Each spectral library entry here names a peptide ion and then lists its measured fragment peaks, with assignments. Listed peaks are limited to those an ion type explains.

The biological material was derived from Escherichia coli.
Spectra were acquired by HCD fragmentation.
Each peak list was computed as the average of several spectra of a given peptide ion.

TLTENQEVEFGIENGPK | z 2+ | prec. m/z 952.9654
147.113	217	y1
187.144	999	a2
203.103	55	int(TE-CO)
215.139	930	b2
231.097	218	int(TE)
243.109	79	int(NQ)
258.108	116	int(QE)
298.176	127	b3-H2O
301.187	95	y3
316.186	143	b3
327.130	60	int(TEN-H2O)
345.140	76	int(TEN)
415.228	326	y4
427.219	98	b4-H2O
541.261	51	b5-H2O
544.270	248	y5
714.376	421	y7
861.448	381	y8
973.474	59	y9-NH3
990.490	616	y9
1089.554	433	y10
1218.603	396	y11
1329.632	67	y12-NH3
1346.656	127	y12
1460.695	212	y13
Confidence: 99%

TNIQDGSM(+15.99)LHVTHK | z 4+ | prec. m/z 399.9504
110.072	493	immonium H
129.102	440	y1-H2O
130.086	205	y1-NH3
147.113	287	y1
183.113	82	int(VT-H2O)
188.103	48	a2
198.087	62	b2-H2O
199.071	144	b2-NH3
201.123	95	int(VT)
216.098	999	b2
239.113	59	int(TH)
266.161	75	y2-H2O
284.173	56	y2
329.181	240	b3
385.218	150	y3
484.287	109	y4
621.344	104	y5
Confidence: 99%

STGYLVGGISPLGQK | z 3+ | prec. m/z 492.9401
129.101	353	y1-H2O
136.074	500	immonium Y
147.111	286	y1
189.085	142	b2
271.665	334	y5++
332.191	297	y3
334.176	200	int(GYL)
445.277	150	y4
542.325	999	y5
629.354	880	y6
856.474	467	y9
Confidence: 99%

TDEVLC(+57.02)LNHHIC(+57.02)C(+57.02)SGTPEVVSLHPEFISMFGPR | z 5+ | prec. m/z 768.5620
272.171	87	y2
320.171	63	int(SLH-H2O)
326.171	192	int(PEV)
329.192	254	y3
338.182	140	int(SLH)
346.123	287	b3
374.170	63	int(PEF)
437.250	140	int(VSLH)
445.192	138	b4
476.261	422	y4
542.263	127	y9++
590.793	131	y10++
607.300	127	y5
648.000	210	y17+++
659.322	98	y11++
694.332	335	y6
759.379	156	y13++
807.414	96	y7
808.912	219	y14++
858.446	212	y15++
898.877	91	b15++
922.970	106	y16++
923.470	143	y16++ M+1
940.394	277	b16-H2O++
949.401	139	b16++
971.495	162	y17++
1083.519	267	y9
1180.580	999	y10
1317.644	156	y11
1332.633	115	b11
Confidence: 99%

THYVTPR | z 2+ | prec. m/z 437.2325
110.071	544	immonium H
112.087	79	immonium R-NH3
136.076	220	immonium Y
158.092	127	y1-NH3
173.129	67	int(VT-CO)
175.119	477	y1
201.124	43	int(VT)
211.119	154	a2
221.104	75	b2-H2O
235.145	111	int(YV-CO)
239.114	646	b2
255.145	325	y2-NH3
263.139	96	int(YV)
272.172	140	y2
273.136	94	int(HY-CO)
301.130	70	int(HY)
356.194	112	y3-NH3
373.220	80	y3
386.709	208	y6++
402.178	94	b3
472.288	346	y4
473.285	97	y4 M+1
635.352	999	y5
Confidence: 99%

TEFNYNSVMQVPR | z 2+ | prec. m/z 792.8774
120.081	590	immonium F
136.076	98	immonium Y
175.119	144	y1
203.103	462	a2
231.097	928	b2
255.145	75	y2-NH3
262.118	251	int(FN)
272.171	906	y2
371.241	235	y3
378.166	115	b3
499.297	146	y4
630.337	552	y5
729.406	345	y6
816.440	442	y7
913.454	141	y8-NH3
930.482	999	y8
1093.544	587	y9
1207.592	462	y10
1354.658	228	y11
Confidence: 99%